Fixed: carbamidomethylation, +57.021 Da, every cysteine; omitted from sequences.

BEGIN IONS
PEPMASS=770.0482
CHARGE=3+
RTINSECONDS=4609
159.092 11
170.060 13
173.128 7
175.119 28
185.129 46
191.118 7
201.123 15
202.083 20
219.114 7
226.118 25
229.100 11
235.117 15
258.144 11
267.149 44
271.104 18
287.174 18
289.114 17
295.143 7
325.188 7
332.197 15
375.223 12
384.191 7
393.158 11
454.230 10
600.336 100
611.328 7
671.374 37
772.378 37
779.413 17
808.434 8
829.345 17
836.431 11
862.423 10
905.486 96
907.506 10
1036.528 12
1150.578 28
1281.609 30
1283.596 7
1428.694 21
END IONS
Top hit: IAFFSNSLFMNMPHAPQVEK
Probability correct: 99%
Modifications: none
Molecular formula: C106H158N26O28S2
Monoisotopic mass: 2307.1180 Da
Intensity explained: 72%
Cleavages seen: 10 of 19
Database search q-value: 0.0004
Observed mass: 2307.123 Da
Explained peaks: 173.128 (internal SL-CO), 185.129 (b2+), 191.118 (internal AF-CO), 201.123 (internal SL), 202.083 (internal SN), 219.114 (internal AF), 226.118 (internal PQ), 229.100 (internal MP), 258.144 (y2-H2O+), 267.149 (internal FF-CO), 271.104 (internal SNS-H2O), 289.114 (internal SNS), 295.143 (internal FF), 325.188 (internal PQV), 332.197 (b3+), 375.223 (y3+), 393.158 (internal FMN), 454.230 (internal PQVE), 600.336 (y5+), 671.374 (y6+), 808.434 (y7+), 905.486 (y8+), 1036.528 (y9+), 1150.578 (y10+), 1281.609 (y11+)

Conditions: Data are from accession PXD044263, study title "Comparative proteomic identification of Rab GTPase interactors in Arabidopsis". Derived from Arabidopsis thaliana. Liquid-grown seedling roots treated with NAA; DTSSP crosslinking, microsome solubilisation in CHAPS, anti-GFP magnetic bead co-IP; short SDS-PAGE, in-gel trypsin digestion; C18 nanoLC 60 min gradient, Q Exactive HF, top-12 HCD. Sample details: strain: Col-0; material: roots; treatment: naphthyl acetic acid; dose: 5 µM; time: 3 days after treatment (17 days growth); medium: 0.3x Murashige and Skoog, 1% sucrose, liquid; extract: anti-GFP co-immunoprecipitation of crosslinked microsomes. Digestion enzyme: trypsin.